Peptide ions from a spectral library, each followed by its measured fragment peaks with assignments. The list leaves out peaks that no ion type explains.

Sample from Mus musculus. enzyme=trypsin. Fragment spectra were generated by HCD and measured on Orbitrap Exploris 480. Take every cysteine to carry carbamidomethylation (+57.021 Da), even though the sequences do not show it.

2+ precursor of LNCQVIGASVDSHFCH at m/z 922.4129
* 110.071(48) [immonium H]
* 133.043(23) [immonium C(cam)]
* 156.077(23) [y1]
* 228.134(32) [b2]
* 275.081(15) [internal-NC]
* 289.096(57) [internal-CQ]
* 316.107(16) [y2]
* 388.165(75) [b3]
* 403.139(27) [internal-NCQ]
* 463.175(23) [y3]
* 499.196(14) [b4-NH3]
* 502.205(25) [internal-NCQV]
* 516.223(31) [b4]
* 598.264(19) [b5-NH3]
* 600.233(22) [y4]
* 615.290(31) [b5]
* 687.265(42) [y5]
* 802.294(23) [y6]
* 988.389(31) [y8]
* 1059.431(20) [y9]
* 1116.452(100) [y10]
* 1229.537(75) [y11]
* 1328.604(24) [y12]
Probability: 99%

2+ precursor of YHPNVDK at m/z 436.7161
* 110.071(57) [immonium H]
* 129.102(27) [y1-H2O]
* 130.086(18) [y1-NH3]
* 136.075(23) [immonium Y]
* 147.113(20) [y1]
* 184.108(4) [internal-PN-CO]
* 212.103(59) [internal-PN]
* 235.118(4) [internal-HP]
* 244.129(4) [y2-H2O]
* 262.139(19) [y2]
* 273.134(49) [a2]
* 301.129(100) [b2]
* 311.171(27) [internal-PNV]
* 329.143(4) [internal-NVD]
* 355.184(17) [y6++]
* 361.208(21) [y3]
* 426.198(33) [internal-PNVD]
* 458.226(6) [y4-NH3]
* 475.250(17) [y4]
* 512.223(4) [b4]
* 554.291(6) [y5-H2O]
* 555.281(5) [y5-NH3]
* 572.303(97) [y5]
Probability: 99%